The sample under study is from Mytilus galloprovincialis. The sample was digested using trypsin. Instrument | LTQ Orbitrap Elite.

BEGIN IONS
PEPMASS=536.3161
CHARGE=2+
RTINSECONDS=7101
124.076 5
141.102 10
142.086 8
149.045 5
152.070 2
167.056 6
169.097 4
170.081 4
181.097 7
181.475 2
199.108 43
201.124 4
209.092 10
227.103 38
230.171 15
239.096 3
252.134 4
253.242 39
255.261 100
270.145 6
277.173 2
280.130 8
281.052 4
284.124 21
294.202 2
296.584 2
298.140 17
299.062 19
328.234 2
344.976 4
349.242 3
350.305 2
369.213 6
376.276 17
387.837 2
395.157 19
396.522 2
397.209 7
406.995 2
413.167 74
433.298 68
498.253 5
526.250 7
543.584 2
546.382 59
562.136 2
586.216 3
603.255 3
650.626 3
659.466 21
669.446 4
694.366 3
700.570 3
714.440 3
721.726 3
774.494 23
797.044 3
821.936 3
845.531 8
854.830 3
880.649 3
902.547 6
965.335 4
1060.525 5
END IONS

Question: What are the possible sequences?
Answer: [+42.0106]-SPAVTPTK[+229.1629] (confidence 99%)

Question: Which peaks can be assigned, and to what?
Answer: a2 at 199.108, b2-H2O at 209.092, b2 at 227.103, cleaved tag at 230.171, a3 at 270.145, b3-H2O at 280.130, b3 at 298.140, a4 at 369.213, y1 at 376.276, b4 at 397.209, b5 at 498.253, y5 at 774.494, y6 at 845.531

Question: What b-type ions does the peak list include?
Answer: b2, b3, b4 and b5.

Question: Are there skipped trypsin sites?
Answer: It has none.

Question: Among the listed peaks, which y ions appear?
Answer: y1, y5 and y6.

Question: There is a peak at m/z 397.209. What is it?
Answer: m/z 397.209 is identified as b4, representing the first 4 residues (SPAV), charge 1+.